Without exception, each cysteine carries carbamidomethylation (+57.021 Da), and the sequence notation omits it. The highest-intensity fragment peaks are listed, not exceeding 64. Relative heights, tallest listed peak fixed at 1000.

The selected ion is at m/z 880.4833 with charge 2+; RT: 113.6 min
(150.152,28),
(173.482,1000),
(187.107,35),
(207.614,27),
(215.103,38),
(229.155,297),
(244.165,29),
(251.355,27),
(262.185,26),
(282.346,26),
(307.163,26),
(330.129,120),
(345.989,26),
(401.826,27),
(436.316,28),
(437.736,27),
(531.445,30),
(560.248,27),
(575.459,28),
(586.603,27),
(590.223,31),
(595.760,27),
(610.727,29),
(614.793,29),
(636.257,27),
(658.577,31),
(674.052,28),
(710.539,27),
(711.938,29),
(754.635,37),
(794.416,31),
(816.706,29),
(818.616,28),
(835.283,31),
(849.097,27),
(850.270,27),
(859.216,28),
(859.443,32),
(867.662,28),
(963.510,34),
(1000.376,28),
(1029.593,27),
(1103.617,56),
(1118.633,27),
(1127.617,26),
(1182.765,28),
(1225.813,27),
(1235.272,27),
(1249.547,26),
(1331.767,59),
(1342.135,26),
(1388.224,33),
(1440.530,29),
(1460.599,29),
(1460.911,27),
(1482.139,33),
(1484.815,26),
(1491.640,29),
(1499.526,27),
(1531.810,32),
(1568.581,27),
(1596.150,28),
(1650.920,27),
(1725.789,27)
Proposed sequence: DVDVPVIGGHAGSTILPL, 40%; else anything else, 60%
Precursor neutral mass: 1758.952 Da
What each peak is: 229.155: y2, 1331.767: y14, 215.103: b2, 330.129: b3, 1531.810: b16, 187.107: a2

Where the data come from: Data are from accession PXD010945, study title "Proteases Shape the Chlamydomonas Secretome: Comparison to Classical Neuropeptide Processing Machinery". The sample was taken from Chlamydomonas reinhardtii. Proteolysis was carried out with trypsin. The peptide ions were fragmented by HCD; the mass spectrometer was Orbitrap Fusion.